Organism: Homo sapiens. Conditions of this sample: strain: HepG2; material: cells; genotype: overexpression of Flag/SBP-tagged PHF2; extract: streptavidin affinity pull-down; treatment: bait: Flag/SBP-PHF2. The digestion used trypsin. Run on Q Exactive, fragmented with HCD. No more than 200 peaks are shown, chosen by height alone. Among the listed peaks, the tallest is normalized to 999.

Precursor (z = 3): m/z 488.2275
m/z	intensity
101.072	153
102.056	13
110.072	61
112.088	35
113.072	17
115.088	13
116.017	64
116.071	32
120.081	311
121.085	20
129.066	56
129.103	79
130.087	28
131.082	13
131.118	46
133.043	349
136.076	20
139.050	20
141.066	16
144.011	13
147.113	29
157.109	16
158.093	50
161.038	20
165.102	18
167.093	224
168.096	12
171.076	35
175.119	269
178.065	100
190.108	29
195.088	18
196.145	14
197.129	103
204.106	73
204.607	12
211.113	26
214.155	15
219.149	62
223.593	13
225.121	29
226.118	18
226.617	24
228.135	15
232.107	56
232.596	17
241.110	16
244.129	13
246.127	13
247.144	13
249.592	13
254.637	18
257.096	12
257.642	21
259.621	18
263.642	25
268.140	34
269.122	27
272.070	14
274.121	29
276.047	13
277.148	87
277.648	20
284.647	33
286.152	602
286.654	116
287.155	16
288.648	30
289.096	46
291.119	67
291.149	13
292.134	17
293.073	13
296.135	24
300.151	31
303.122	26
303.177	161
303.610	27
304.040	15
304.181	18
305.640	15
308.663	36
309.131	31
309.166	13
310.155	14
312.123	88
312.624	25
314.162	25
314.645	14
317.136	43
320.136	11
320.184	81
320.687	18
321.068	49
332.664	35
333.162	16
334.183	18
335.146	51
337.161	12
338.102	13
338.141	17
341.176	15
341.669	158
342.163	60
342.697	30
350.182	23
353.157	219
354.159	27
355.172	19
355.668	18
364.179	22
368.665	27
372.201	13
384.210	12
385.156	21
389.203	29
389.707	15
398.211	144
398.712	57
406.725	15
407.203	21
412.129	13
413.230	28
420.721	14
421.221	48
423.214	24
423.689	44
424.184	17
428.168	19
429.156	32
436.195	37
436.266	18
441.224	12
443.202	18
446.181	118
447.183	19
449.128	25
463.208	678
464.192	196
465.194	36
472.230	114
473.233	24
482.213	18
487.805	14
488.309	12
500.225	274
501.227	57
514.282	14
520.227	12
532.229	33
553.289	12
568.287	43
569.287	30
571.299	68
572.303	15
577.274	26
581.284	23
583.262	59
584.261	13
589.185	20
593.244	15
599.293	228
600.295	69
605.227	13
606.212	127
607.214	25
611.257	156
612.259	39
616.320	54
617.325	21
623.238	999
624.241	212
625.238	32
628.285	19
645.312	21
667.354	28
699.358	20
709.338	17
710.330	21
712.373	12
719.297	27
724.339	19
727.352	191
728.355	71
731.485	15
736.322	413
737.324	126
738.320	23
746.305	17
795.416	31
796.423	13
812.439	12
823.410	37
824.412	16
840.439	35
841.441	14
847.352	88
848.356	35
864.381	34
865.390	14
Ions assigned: y1 +R 175.119; y2 +Q 303.177; y3 +C(+57.02) 463.208; y3++ 232.107; y4 +C(+57.02) 623.238; y4++ 312.123; y5 +L 736.322; y5++ 368.665; y6 +Q 864.381; b3 +(+57.02)-GTH 353.157; b4 +F 500.225; b5 +V 599.293; b5++ 300.151; b6 +Q 727.352; b6++ 364.179; b7 +L 840.439; b7++ 420.721; y1-H2O 157.109; y1-NH3 158.093; y2-NH3 286.152; y3-NH3 446.181; y3-NH3++ 223.593; y4-H2O 605.227; y4-NH3 606.212; y4-NH3++ 303.610; y5-NH3 719.297; y6-NH3 847.352; y6-NH3++ 424.184; b3-H2O 335.146; b4-H2O 482.213; b5-H2O 581.284; b5-H2O++ 291.149; b6-H2O 709.338; b6-NH3 710.330; b6-H2O++ 355.172; b6-NH3++ 355.668; b7-NH3 823.410; a4 472.230; a5 571.299; a6 699.358; a7 812.439; internal FV-CO 219.149; internal VQ 228.135; internal LC(+57.02)-CO 246.127; internal FV 247.144; internal LC(+57.02) 274.121; internal C(+57.02)Q 289.096; internal C(+57.02)C(+57.02)-CO 293.073; internal C(+57.02)C(+57.02) 321.068; internal C(+57.02)C(+57.02)Q 449.128; imm(Q) 101.072; imm(H) 110.072; imm(R-NH3) 112.088; imm(F) 120.081; imm(C(cam)) 133.043; imm(F) isotope 121.085; y2-NH3 isotope 287.155; y2 isotope 304.181; y4++ isotope 312.624; b3 isotope 354.159; y3-NH3 isotope 447.183; a4 isotope 473.233; b4 isotope 501.227; a5 isotope 572.303; b5 isotope 600.295; y4-NH3 isotope 607.214; y4 isotope 624.241; b6 isotope 728.355; y5 isotope 737.324; b7-NH3 isotope 824.412; b7 isotope 841.441; y6-NH3 isotope 848.356; y6 isotope 865.390
Peptide: (+57.02)-GTHFVQLC(+57.02)C(+57.02)QR [50%]; alternatively GTH(+57.02)FVQLC(+57.02)C(+57.02)QR [25%]; alternatively other [25%]
These differ only in where the modification sits.
Neutral mass: 1461.661 Da